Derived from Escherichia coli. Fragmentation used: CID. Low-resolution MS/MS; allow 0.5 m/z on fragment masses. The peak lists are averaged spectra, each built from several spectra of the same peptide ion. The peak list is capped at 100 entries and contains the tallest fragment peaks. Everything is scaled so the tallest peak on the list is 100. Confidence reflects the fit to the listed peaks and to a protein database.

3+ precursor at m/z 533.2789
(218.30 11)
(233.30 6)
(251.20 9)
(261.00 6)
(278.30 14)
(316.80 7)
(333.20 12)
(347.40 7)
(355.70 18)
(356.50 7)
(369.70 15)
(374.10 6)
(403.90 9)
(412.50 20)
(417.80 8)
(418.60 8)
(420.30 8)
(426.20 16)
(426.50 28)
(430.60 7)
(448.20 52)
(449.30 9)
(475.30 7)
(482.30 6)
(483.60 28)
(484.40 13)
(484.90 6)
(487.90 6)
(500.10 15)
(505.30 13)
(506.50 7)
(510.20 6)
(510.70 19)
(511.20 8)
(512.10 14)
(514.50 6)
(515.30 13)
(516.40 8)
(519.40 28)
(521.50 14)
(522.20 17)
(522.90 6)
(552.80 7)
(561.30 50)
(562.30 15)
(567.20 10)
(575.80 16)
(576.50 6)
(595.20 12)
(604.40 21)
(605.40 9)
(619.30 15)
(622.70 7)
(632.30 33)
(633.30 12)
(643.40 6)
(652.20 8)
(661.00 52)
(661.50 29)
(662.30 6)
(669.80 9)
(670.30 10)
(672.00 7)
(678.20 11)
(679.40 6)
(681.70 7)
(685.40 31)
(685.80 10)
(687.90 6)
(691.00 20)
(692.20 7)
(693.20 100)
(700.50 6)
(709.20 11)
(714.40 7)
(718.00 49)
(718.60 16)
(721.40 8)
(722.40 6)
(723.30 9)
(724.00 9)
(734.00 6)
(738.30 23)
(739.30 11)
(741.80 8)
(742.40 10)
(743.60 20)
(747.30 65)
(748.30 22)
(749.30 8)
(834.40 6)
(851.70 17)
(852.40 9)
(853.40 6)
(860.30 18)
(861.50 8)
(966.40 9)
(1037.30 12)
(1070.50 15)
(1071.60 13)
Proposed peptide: YNIHPLIDALDDAK (99%)
Mods: none
Elemental formula: C72H112N18O23
Species: Escherichia coli
Stretches of unproven order: P5-L6, A13-K14
Peak labels:
y7	747.30
y12^2+	661.00
y4	448.20
y5	561.30
y13^2+	718.00
y6	632.30
b9^2+	519.40
b7^2+	426.50
b6	738.30
y7 isotope	748.30
y11^2+	604.40
b12^2+	691.00
b10^2+	575.80
y10	1070.50
b6^2+	369.70
y5 isotope	562.30
y10 isotope	1071.60
y3	333.20
b6 isotope	739.30
y4 isotope	449.30
b8	966.40
b4-17	511.20
y8^2+	430.60
b7-17	834.40